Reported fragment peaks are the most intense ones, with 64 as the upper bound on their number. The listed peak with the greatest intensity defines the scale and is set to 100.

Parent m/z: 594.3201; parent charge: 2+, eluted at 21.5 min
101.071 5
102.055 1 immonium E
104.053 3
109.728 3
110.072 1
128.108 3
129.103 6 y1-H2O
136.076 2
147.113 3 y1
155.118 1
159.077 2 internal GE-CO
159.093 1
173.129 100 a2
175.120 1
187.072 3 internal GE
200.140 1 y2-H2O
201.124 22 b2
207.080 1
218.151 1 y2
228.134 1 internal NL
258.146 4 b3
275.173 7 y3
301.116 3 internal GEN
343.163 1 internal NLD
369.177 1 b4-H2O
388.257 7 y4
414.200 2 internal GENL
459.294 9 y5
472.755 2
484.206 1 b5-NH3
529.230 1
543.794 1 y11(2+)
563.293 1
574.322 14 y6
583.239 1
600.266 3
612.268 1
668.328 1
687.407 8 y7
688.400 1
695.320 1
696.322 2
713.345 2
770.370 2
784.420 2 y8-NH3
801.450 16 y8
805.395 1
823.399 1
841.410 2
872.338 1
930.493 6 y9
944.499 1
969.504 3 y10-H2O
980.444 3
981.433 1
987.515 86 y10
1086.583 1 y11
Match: TVGENLDALGAK
Assignment confidence: confident
Mass error: +5.3 ppm | Bond coverage: 11 of 11 | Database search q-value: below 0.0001 | Source protein: Dihydroxy-acid dehydratase (ilvD, Q725Q1) | Position in protein: 344-355

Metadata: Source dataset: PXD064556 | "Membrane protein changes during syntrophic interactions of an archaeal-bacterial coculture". The study covers Nitratidesulfovibrio vulgaris str. Hildenborough and Methanococcus maripaludis S2. Sample conditions: material: whole cells; medium: CCMA medium, anaerobic, 37 °C; time: stationary phase. The protein sample was treated with trypsin for digestion. The instrument was Orbitrap Exploris 480, and the fragmentation method was HCD.